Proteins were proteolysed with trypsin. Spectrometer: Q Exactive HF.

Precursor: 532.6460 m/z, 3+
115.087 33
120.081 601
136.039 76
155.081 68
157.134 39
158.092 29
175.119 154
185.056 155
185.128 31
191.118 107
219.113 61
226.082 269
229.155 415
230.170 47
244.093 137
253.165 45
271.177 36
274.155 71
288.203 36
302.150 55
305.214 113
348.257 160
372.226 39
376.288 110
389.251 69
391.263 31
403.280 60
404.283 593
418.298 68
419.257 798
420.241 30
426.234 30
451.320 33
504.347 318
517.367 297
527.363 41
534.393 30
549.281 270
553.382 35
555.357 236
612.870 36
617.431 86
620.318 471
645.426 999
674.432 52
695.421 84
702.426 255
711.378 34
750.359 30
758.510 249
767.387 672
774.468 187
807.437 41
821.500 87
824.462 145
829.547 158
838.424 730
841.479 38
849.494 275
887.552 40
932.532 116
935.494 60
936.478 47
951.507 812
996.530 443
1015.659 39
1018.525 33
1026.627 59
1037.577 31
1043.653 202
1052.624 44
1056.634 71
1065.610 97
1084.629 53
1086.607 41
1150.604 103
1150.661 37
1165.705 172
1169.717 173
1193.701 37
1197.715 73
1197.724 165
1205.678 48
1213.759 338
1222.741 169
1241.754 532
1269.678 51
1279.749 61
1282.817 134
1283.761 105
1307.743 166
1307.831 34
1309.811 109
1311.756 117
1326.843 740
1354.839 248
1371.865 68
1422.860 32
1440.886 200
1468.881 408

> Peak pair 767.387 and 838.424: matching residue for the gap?
Gap of 71.037 observed, consistent with residue mass 71.037 for alanine (A).

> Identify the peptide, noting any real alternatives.
[TMTpro]-NIILAFAC[Carbamidomethyl]TLR
Certainty: 99%

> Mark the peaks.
[(645.426, "b_3"), (951.507, "y_8"), (419.257, "b_1"), (838.424, "y_7"), (767.387, "y_6"), (120.081, "Imm-F"), (620.318, "y_5"), (504.347, "a_2"), (549.281, "y_4"), (758.510, "b_4"), (829.547, "b_5"), (175.119, "y_1"), (305.214, "intact tag"), (617.431, "a_3"), (389.251, "y_3"), (302.150, "y_5-NH3 2+"), (372.226, "y_3-NH3"), (271.177, "y_2-NH3"), (288.203, "y_2"), (391.263, "a_1"), (750.359, "y_6-NH3"), (158.092, "y_1-NH3")]